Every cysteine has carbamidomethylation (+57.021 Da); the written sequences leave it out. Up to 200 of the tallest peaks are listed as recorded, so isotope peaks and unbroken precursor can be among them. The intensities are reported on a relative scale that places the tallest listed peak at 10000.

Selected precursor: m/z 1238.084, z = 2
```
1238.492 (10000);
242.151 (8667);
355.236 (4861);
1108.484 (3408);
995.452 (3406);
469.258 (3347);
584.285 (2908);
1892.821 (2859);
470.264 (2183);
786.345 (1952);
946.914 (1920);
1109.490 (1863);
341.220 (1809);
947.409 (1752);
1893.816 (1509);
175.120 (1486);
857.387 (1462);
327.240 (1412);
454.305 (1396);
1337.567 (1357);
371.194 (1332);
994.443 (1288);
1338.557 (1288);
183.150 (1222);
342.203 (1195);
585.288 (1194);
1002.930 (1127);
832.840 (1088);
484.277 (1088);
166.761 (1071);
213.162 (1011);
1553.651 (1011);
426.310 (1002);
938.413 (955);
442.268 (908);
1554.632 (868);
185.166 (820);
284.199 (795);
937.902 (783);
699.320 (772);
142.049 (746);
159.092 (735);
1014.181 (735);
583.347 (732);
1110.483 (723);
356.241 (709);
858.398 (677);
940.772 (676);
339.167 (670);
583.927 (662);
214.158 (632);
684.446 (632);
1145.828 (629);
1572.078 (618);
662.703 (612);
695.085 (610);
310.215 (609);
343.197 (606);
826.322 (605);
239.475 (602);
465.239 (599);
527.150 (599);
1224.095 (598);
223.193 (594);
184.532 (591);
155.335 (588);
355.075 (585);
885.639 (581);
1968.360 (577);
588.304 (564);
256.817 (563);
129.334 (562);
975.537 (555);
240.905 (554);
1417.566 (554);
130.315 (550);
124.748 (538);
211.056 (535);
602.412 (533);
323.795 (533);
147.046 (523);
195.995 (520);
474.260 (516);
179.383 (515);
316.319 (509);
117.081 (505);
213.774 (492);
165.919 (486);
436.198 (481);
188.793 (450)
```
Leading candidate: AGIIVEPIQ[Deamidated]SEGGDNHASDDFFR (almost certain)
Modifications: deamidation on Q9; Formula: C107H159N29O39; Calculated mass: 2474.1350 Da; Precursor neutral mass: 2474.153 Da
Peak annotations: 175.120 is y1+, 469.258 is y3+, 584.285 is y4+, 699.320 is y5+, 786.345 is y6+, 857.387 is y7+, 994.443 is y8+, 1108.484 is y9+, 1337.567 is y12+, 1553.651 is y14+, 1892.821 is y17+, 946.914 is y17++, 242.151 is b3+, 355.236 is b4+, 454.305 is b5+, 583.347 is b6+, 832.840 is y15-H2O++, 937.902 is y17-H2O++, 1002.930 is y18-NH3++, 995.452 is b20-NH3++, 214.158 is a3+, 327.240 is a4+, 426.310 is a5+, 185.166 is int(IV-CO), 213.162 is int(IV), 284.199 is int(GII), 342.203 is int(IVE), 356.241 is b4+ iso1, 470.264 is y3+ iso1, 585.288 is y4+ iso1, 858.398 is y7+ iso1, 947.409 is y17++ iso1, 1109.490 is y9+ iso1, 1893.816 is y17+ iso1

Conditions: The specimen is from Homo sapiens. Peptide fragmentation: HCD.